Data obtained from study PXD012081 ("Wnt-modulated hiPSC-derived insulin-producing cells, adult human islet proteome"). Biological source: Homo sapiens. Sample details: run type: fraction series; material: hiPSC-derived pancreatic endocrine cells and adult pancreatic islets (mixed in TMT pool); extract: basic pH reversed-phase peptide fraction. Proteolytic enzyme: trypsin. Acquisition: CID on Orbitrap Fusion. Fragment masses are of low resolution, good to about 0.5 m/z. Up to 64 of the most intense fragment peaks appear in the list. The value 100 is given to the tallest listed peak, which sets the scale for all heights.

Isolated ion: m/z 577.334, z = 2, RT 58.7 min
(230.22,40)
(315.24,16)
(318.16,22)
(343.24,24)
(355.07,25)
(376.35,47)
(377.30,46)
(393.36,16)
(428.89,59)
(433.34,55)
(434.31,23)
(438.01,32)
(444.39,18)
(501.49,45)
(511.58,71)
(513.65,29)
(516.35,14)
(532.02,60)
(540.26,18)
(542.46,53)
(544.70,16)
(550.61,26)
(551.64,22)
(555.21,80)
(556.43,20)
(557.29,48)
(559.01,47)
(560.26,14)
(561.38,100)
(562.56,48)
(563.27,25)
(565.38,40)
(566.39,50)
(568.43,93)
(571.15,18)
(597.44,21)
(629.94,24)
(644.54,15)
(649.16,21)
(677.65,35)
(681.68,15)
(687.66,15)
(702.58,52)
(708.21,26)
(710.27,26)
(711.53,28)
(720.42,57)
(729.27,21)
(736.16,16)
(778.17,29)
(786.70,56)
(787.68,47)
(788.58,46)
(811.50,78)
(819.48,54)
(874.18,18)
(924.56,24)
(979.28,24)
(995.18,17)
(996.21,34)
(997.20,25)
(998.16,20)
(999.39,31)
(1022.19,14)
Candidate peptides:
1. [TMT6plex]-LTIYVC[Carbamidomethyl]R	firm
Elemental formula: C49[13C]4H89N12[15N]O13S | Matched intensity: 20% | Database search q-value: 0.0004 | Protein match: Upstream-binding protein 1 (UBP1, Q9NZI7) | Protein positions: 430-436 | Stretches of unproven order: C6-R7
Marked peaks: 315.24: a1, 318.16: y2-NH3, 343.24: b1, 444.39: b2, 557.29: b3, 568.43: prec-H2O²⁺, 597.44: y4, 710.27: y5, 720.42: b4, 811.50: y6, 819.48: b5